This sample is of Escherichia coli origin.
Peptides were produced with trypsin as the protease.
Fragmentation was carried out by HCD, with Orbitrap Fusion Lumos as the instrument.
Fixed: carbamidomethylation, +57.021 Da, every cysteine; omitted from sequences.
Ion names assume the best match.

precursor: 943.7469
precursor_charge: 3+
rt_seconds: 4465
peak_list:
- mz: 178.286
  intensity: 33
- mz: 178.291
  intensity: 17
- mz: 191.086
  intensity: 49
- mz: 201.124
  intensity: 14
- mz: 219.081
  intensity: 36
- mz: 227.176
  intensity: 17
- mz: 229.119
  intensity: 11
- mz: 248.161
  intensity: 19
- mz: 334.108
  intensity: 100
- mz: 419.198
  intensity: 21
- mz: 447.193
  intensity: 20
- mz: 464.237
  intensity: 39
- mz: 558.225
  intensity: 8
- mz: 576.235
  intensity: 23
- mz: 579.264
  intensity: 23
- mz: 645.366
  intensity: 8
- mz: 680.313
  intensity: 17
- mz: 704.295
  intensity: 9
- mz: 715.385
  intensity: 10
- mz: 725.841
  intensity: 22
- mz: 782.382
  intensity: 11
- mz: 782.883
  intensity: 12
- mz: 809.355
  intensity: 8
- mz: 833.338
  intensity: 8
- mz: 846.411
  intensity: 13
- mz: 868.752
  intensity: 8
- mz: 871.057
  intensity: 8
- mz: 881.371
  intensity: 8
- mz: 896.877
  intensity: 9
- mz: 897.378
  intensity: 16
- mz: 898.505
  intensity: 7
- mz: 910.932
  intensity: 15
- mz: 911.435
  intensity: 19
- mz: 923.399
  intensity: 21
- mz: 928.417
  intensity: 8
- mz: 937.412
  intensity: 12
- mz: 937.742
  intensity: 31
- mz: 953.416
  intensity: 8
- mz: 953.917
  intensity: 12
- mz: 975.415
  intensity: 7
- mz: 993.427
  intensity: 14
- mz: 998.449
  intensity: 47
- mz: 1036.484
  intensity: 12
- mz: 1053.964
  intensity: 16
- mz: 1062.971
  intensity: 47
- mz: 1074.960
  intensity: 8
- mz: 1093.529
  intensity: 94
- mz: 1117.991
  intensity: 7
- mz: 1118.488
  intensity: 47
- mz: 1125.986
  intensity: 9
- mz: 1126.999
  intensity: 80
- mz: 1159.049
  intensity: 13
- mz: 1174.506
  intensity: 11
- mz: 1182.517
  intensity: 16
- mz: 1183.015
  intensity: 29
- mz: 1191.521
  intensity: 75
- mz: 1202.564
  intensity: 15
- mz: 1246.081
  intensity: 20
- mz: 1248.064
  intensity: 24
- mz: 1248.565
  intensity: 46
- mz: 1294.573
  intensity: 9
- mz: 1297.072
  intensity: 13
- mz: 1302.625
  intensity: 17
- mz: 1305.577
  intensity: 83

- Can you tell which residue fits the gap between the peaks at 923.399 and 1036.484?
  For a gap of 113.085, the match is leucine or isoleucine (L/I), with residue mass 113.084.

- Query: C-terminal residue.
  Lysine, symbol K.

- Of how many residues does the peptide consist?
  The peptide is 23 residues long.

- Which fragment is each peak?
  y2 248.161
y4 464.237
y5 579.264
y6 680.313
y12^2+ 725.841
y13^2+ 782.382
y13^2+ iso1 782.883
y7 809.355
y14^2+ 846.411
b14^2+ 897.378
y15^2+ 910.932
y15^2+ iso1 911.435
y8 923.399
precursor-H2O^3+ 937.742
b15^2+ 953.917
y9 1036.484
b18^2+ 1125.986
y11 1294.573

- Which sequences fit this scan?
  SM[Oxidation]DLEQECEQLREELNETN[Deamidated]SETK 99%

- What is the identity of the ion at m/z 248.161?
  Ion: y2. m/z: 248.161. Corresponds to the last 2 residues (TK), charge 1+.

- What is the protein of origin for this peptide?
  DNA-directed RNA polymerase subunit beta' (rpoC, P0A8T8), residues 191 to 213.